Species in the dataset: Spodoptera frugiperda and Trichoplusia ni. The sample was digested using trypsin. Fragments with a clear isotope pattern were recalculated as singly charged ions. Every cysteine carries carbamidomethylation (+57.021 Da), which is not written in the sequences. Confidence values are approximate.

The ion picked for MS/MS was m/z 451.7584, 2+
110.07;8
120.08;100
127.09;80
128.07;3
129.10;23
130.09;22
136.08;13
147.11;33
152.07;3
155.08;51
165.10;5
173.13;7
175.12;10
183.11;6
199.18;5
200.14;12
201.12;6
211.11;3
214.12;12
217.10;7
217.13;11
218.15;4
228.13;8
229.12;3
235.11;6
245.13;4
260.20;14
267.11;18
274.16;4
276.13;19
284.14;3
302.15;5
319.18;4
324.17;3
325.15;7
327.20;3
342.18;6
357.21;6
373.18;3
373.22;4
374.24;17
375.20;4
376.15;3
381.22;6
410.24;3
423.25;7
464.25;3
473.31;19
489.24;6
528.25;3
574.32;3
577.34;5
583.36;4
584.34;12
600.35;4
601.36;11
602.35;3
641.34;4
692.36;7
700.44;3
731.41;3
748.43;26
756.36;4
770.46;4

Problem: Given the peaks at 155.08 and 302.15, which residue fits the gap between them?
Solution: The distance between the peaks is 147.07, which fits the residue mass of phenylalanine (F), 147.07.

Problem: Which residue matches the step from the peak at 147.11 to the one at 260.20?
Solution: The gap amounts to 113.09; the matching residue is leucine or isoleucine (L/I) at residue mass 113.08.

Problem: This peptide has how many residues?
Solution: 8 residues long.

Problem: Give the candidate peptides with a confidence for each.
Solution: GPFQVNIK (prob. 99%)

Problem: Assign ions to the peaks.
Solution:
immonium F 120.08
a2 127.09
y1-H2O 129.10
y1-NH3 130.09
y1 147.11
b2 155.08
internal QV-CO 200.14
internal VN 214.12
internal PF-CO 217.13
internal QV 228.13
internal PF 245.13
y2 260.20
a3 274.16
internal FQ 276.13
b3 302.15
internal VNI 327.20
internal QVN 342.18
y3-NH3 357.21
y3 374.24
y7++ 423.25
y4 473.31
internal FQVN 489.24
y5-NH3 584.34
y5 601.36
y6-NH3 731.41
y6 748.43